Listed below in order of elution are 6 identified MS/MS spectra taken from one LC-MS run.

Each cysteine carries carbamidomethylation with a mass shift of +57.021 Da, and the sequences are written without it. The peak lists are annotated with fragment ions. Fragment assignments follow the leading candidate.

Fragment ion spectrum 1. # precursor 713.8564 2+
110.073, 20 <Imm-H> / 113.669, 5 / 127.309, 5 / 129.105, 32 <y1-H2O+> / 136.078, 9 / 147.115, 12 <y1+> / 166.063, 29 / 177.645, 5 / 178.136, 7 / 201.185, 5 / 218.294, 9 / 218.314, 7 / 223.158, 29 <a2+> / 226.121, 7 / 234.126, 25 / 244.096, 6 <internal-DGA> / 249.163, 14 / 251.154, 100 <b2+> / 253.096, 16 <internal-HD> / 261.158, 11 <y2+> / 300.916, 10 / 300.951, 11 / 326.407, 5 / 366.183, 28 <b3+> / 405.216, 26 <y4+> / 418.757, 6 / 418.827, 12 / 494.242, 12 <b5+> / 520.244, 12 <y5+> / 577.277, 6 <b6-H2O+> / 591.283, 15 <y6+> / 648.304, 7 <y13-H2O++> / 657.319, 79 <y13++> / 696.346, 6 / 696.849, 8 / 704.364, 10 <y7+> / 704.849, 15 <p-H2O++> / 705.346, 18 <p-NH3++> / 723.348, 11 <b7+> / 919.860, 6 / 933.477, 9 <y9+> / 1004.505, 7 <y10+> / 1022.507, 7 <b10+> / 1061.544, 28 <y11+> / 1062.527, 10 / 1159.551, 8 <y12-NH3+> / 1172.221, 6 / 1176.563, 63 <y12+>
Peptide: LHDGATQLADGSNK
ID confidence: fairly confident
Neutral mass: 1425.698 Da

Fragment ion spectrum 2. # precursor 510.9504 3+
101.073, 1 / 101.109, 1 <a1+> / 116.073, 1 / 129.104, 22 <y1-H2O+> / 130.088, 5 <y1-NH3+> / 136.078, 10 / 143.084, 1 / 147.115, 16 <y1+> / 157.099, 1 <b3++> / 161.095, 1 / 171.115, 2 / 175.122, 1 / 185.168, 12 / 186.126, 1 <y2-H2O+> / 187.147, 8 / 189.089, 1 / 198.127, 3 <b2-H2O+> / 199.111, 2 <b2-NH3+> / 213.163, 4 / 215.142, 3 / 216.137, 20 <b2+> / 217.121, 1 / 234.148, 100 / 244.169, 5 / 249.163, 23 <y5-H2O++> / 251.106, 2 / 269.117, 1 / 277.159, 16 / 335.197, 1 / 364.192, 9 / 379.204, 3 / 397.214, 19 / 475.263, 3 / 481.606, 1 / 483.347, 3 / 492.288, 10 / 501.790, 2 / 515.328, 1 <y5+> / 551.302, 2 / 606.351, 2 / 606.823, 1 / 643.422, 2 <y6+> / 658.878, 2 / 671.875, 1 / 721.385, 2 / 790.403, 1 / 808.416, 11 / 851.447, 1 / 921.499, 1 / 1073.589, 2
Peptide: KSPM(ox)SPWGKPTLGK as its M+1 isotope
ID confidence: fairly confident
Neutral mass: 1529.829 Da (M+1 peak)

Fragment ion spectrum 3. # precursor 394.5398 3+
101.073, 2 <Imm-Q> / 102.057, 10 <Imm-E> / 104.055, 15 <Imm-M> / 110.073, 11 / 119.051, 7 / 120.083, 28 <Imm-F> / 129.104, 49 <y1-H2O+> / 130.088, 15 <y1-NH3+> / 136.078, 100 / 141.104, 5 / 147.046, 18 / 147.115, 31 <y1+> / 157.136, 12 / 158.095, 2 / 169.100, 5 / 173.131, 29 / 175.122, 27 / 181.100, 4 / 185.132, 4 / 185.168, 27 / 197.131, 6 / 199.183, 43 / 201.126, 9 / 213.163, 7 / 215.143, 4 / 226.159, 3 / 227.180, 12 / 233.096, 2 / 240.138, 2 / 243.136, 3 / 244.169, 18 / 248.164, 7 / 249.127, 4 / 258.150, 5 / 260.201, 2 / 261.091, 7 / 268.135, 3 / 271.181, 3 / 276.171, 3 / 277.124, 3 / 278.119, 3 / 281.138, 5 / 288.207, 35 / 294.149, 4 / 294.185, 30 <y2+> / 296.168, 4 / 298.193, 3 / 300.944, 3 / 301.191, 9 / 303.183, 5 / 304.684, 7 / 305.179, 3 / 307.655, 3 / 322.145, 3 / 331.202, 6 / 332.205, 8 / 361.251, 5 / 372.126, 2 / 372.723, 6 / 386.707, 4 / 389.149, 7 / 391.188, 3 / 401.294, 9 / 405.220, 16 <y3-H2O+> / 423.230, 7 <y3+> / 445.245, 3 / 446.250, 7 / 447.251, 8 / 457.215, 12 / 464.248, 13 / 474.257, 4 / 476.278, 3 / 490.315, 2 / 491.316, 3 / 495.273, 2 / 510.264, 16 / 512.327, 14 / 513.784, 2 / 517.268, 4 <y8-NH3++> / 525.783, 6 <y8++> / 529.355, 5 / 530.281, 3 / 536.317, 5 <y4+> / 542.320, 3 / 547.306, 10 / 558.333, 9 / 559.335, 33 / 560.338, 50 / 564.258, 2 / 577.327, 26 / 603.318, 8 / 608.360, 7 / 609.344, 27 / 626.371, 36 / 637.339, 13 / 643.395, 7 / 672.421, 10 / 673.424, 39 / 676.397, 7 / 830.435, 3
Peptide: MKEQEIEFK
ID confidence: fairly confident
Neutral mass: 1180.598 Da

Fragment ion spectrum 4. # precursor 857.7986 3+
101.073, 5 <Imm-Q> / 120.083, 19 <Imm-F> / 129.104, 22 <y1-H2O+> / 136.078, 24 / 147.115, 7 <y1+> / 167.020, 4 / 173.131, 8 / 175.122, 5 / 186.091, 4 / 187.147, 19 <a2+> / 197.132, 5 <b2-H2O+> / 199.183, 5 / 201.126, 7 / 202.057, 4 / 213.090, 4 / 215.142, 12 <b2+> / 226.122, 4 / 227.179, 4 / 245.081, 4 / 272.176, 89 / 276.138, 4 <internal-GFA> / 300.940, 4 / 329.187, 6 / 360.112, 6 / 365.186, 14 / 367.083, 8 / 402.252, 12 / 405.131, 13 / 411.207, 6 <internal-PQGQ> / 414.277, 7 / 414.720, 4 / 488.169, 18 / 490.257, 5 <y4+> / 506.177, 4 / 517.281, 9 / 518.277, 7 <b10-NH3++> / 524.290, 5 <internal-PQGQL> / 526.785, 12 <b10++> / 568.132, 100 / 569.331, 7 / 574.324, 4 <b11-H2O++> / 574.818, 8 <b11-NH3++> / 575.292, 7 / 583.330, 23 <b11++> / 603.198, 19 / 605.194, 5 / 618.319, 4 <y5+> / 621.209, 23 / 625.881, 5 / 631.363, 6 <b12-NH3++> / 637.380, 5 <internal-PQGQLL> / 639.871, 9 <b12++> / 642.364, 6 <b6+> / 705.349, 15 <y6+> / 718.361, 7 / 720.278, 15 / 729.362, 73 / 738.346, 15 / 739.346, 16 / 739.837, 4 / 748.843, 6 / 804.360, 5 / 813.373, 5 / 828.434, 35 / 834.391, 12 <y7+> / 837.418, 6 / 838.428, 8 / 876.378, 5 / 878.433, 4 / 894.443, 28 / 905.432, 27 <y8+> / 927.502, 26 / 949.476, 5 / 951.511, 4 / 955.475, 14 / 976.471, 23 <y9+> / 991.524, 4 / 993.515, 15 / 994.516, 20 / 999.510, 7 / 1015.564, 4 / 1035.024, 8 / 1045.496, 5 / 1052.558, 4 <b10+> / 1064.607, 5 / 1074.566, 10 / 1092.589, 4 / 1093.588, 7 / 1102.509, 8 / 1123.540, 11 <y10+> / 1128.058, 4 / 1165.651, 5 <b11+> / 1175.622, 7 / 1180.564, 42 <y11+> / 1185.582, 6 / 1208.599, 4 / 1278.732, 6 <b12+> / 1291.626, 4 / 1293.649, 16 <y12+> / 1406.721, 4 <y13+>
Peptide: TLGQNKPQGQLLIGFAAESQDVEK
ID confidence: confident
From protein: Coenzyme A biosynthesis bifunctional protein CoaBC (coaBC, A0A2X0R907)
Protein positions: 309-332
Taxon: Brochothrix thermosphacta
Neutral mass: 2570.374 Da
Probable co-eluting peptide: GALKTESDNEGYETFVVPDDIGGR/3 at m/z 857.09, with y1+ at 175.122, y4+ at 402.252, y5+ at 517.281, y7+ at 729.362, y8+ at 828.434, y9+ at 927.502, b10+ at 1045.496, y10+ at 1074.566, b11+ at 1102.509, y11+ at 1175.622

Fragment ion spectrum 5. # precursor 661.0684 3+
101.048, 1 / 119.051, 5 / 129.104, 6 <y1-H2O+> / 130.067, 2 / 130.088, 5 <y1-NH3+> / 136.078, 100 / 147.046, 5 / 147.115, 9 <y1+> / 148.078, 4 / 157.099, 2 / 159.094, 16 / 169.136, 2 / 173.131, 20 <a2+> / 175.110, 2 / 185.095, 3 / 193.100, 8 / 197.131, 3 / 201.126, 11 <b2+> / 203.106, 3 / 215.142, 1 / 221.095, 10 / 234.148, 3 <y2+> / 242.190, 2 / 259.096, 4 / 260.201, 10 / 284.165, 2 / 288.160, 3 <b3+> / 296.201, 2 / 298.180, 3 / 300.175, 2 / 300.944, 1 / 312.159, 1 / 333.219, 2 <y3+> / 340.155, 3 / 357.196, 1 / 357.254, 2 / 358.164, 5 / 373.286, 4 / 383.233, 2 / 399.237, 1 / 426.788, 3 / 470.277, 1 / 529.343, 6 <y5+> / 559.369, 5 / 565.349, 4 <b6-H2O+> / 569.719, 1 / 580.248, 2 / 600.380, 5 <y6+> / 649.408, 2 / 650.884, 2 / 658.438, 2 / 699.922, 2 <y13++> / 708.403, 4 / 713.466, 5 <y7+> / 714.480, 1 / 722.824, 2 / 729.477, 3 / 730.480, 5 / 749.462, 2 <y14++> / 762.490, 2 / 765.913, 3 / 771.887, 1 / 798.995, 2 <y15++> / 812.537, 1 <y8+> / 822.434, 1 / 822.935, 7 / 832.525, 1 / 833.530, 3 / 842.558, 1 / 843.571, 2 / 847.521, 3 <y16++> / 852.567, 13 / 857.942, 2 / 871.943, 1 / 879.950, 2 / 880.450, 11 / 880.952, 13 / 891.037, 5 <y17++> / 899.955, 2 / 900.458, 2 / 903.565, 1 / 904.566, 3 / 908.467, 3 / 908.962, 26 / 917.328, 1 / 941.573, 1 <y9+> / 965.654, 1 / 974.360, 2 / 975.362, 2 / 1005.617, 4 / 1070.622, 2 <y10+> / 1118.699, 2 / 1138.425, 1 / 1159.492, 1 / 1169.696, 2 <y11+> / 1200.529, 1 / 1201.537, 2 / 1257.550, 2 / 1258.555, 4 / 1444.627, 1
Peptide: TVSPVVTKVEEVIAPVVSK
ID confidence: confident
From protein: Uncharacterized protein (BTBSAS_40023, A0A1D2LM33)
Protein positions: 30-48
Taxon: Brochothrix thermosphacta
Neutral mass: 1980.183 Da

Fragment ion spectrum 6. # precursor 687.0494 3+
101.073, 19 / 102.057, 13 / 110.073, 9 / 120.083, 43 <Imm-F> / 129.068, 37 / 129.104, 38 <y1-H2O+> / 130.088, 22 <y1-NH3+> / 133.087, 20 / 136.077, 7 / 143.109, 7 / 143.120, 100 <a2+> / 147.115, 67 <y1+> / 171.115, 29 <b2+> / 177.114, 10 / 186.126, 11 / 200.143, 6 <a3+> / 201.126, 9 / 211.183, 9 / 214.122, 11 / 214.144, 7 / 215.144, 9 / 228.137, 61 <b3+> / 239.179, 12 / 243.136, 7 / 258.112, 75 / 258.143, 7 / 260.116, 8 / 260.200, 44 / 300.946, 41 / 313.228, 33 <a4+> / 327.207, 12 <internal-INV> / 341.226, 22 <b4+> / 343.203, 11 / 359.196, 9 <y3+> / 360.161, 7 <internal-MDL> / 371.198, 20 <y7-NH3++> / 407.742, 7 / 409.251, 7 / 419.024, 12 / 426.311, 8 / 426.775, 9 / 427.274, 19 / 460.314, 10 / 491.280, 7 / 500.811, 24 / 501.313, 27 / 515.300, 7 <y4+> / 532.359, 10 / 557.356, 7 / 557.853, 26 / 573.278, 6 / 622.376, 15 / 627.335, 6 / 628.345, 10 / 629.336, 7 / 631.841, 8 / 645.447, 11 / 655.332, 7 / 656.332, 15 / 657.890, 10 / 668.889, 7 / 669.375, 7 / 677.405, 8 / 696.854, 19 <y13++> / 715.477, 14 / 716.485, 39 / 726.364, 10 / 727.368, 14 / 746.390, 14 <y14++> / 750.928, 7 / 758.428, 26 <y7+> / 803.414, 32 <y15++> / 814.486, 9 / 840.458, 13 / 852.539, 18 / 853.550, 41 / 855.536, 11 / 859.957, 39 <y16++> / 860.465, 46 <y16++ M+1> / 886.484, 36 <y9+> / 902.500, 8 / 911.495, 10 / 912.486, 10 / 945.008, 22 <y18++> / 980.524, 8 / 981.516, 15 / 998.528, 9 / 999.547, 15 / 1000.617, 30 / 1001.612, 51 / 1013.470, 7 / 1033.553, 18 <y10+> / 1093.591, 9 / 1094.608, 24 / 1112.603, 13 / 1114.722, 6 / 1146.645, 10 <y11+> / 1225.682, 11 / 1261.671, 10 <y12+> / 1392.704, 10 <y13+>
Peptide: GLGIINVMDLFGAGSVRPDK
ID confidence: confident
From protein: HPr kinase/phosphorylase (hprK, A0A2X0QPX5)
Protein positions: 207-226
Taxon: Brochothrix thermosphacta
Neutral mass: 2058.126 Da

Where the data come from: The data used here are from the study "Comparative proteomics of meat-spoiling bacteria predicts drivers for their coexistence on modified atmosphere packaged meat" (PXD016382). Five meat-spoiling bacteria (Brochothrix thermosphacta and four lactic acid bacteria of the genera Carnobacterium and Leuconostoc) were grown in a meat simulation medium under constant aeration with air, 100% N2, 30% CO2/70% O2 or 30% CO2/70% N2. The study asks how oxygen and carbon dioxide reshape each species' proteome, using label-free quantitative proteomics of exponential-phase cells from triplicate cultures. Sample conditions: material: bacterial cells; medium: meat simulation medium; time: exponential growth phase. The proteins had been digested by trypsin. The spectra come from Q Exactive HF-X, and fragmentation was by HCD.